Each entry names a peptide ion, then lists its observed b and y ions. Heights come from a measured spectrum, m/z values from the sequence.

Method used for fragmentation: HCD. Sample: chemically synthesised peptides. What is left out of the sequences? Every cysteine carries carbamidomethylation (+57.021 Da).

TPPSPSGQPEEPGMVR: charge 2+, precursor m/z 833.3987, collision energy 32
175.12 [49] y1; 199.11 [233] b2; 383.19 [82] b4
559.30 [206] y5; 642.31 [180] y12++; 685.82 [48] y13++
688.34 [90] y6; 734.35 [112] y14++; 782.87 [1000] y15++
914.44 [411] y8; 1099.52 [39] y10; 1186.55 [85] y11
1283.60 [361] y12; 1370.64 [115] y13; 1467.69 [608] y14

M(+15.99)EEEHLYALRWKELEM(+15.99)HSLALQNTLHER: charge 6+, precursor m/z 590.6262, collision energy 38
175.12 [349] y1; 221.11 [203] y3++; 277.09 [47] b2
277.66 [32] y4++; 304.16 [207] y2; 328.18 [38] y5++
336.62 [23] b5++; 385.20 [22] y6++; 406.13 [42] b3
441.22 [1000] y3; 449.23 [52] y7++; 492.23 [19] b11+++
505.77 [68] y8++; 535.17 [81] b4; 541.29 [94] y9++
554.30 [471] y4; 597.83 [44] y10++; 603.31 [24] y15+++
641.35 [66] y11++; 655.35 [253] y5; 769.40 [386] y6
783.40 [36] y13++; 881.43 [72] b21+++; 897.45 [168] y7
1010.54 [58] y8; 1081.57 [48] y9

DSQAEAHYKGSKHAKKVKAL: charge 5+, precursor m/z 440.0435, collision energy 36
132.10 [751] y1; 203.07 [413] b2; 203.14 [390] y2
279.70 [86] y5++; 298.87 [86] y8+++; 331.23 [210] y3
379.27 [228] y7++; 430.30 [148] y4; 447.80 [562] y8++
486.64 [206] y13+++; 532.32 [626] y14+++; 556.00 [1000] y15+++
558.40 [258] y5; 583.87 [459] y11++; 599.02 [698] y16+++
622.70 [632] y17+++; 647.92 [228] y12++; 686.49 [103] y6
729.45 [226] y13++; 757.53 [103] y7

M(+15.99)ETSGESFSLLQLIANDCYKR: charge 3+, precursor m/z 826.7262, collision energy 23
175.12 [16] y1; 277.09 [721] b2; 313.66 [17] y4++
378.13 [263] b3; 465.16 [84] b4; 522.19 [17] b5
576.80 [13] y9++; 626.31 [14] y4; 651.23 [59] b6
697.37 [50] y11++; 738.26 [17] b7; 753.91 [13] y12++
797.42 [122] y13++; 855.38 [52] y6; 870.96 [110] y14++
914.47 [330] y15++; 926.41 [89] y7; 979.00 [136] y16++
1007.51 [482] y17++; 1039.50 [71] y8; 1051.02 [755] y18++
1101.55 [1000] y19++; 1152.58 [37] y9; 1166.07 [78] y20++
1280.64 [25] y10

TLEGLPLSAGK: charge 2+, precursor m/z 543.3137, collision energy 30
147.11 [146] y1; 204.13 [76] y2; 215.14 [645] b2
275.17 [46] y3; 286.67 [78] y6++; 344.18 [66] b3
362.20 [134] y4; 401.20 [55] b4; 572.34 [736] y6
685.42 [77] y7; 742.45 [433] y8; 871.49 [1000] y9